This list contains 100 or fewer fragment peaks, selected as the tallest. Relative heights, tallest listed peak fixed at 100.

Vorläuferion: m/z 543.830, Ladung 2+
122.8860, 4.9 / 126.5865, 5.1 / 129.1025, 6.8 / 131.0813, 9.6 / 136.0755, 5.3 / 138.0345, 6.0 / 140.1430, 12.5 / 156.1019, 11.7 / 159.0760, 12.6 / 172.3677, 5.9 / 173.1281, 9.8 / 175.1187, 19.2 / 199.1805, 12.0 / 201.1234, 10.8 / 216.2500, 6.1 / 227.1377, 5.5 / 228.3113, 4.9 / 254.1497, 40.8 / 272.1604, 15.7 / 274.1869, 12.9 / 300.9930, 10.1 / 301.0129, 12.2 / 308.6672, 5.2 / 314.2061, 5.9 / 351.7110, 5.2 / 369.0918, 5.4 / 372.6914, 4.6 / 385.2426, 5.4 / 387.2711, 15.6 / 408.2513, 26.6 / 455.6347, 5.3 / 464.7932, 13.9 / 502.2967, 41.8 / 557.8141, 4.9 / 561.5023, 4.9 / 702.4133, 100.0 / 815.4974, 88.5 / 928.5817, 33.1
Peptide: ASLLK(lac)DIVR
Conf.: 0.90
Next best: none in contention
Modified residues: lactylation on K5; Chemical formula: C48H87N13O15; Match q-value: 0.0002; Measured neutral mass: 1085.645 Da; Order not shown by the fragments: A1-S2
Marked peaks: 702.4133 [y_5]; 815.4974 [y_6]; 502.2967 [y_4]; 254.1497 [b_3-H2O]; 928.5817 [y_7]; 408.2513 [y_6^2]; 175.1187 [y_1]; 272.1604 [b_3]; 387.2711 [y_3]; 464.7932 [y_7^2]; 274.1869 [y_2]; 159.0760 [b_2]; 201.1234 [int. SL]; 173.1281 [int. SL-CO]; 131.0813 [a_2]; 314.2061 [int. LK(lac)]; 385.2426 [b_4]; 351.7110 [y_5^2]

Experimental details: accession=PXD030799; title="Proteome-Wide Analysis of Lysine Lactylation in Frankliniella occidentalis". Organism: Frankliniella sp. BIOUG14947-G11. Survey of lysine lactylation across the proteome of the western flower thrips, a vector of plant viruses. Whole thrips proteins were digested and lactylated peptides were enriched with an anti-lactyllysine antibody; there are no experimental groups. Sample details: material: whole insect; extract: anti-lactyllysine immunoaffinity enrichment. The proteins had been digested by trypsin. Recorded with HCD fragmentation (instrument: Q Exactive HF).